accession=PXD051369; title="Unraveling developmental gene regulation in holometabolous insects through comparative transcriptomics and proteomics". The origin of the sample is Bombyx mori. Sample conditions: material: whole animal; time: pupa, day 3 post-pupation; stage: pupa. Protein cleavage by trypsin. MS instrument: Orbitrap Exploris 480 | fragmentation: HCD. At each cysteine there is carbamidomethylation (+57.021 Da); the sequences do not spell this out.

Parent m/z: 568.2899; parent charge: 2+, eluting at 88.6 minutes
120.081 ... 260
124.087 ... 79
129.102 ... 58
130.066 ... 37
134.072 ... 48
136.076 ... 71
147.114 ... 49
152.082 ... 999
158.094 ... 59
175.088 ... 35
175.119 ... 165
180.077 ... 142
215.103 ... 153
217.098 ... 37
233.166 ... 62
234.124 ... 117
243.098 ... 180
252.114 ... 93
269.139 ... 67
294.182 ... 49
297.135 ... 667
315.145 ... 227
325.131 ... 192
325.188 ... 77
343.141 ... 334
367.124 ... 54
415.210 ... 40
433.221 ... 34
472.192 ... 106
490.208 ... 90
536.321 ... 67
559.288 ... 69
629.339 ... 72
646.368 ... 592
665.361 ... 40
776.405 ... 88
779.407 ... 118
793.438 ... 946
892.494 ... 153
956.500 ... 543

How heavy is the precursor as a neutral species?
1134.565 Da [(m/z − 1.00728) × 2].

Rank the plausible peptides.
(ac)-HYFPVQFR (prob. 0.85)

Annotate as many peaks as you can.
y1 +R = 175.119, y5 = 646.368, y6 +F = 793.438, y7 +Y = 956.500, b1 +(ac)-H = 180.077, b2 +Y = 343.141, b3 +F = 490.208, y1-NH3 = 158.094, y3-NH3 = 433.221, y5-NH3 = 629.339, y6-NH3 = 776.405, b2-H2O = 325.131, a1 = 152.082, a2 = 315.145, parent-H2O++ = 559.288, internal PVQ = 325.188, imm. F = 120.081, imm. Y = 136.076

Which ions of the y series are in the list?
y1, y5, y6 and y7.